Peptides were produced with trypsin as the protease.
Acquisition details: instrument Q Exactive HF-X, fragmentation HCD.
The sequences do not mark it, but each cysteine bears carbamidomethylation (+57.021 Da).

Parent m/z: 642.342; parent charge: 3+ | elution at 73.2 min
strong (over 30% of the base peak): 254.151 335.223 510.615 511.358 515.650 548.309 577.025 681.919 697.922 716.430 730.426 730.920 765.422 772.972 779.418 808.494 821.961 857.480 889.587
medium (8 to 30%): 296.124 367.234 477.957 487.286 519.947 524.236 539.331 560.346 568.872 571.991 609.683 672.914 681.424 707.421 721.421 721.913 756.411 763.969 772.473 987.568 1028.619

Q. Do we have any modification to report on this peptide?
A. Yes, it is modified: phosphorylation on S4, a SILAC label on K8, a heavy SILAC label on R11, phosphorylation on S13 and a SILAC label on K16.

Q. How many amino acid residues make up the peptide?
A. Peptide length = 16 residues.

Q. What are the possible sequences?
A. LALS[Phospho]PEDK[Label:2H(4)]PIR[Label:13C(6)]LS[Phospho]PSK[Label:2H(4)]
Confidence: 98%

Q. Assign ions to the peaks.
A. y3 335.223, b4-H3PO4 367.234, y9-H3PO4(2+) 511.358, y9(2+) 560.346, y10-H3PO4(2+) 568.872, precursor-H3PO4(3+) 609.683, y12-H3PO4(2+) 681.919, y12-H2O(2+) 721.913, y12(2+) 730.920, y13-H3PO4(2+) 765.422, y14-H3PO4(2+) 821.961, y15-H3PO4(2+) 857.480, y8-H3PO4 889.587, y8 987.568

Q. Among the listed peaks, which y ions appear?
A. y3, y8, y9 and y12.

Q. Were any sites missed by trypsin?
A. There are none.

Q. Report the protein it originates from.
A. Trinucleotide repeat-containing gene 18 protein (TNRC18, O15417), residues 1124 to 1139.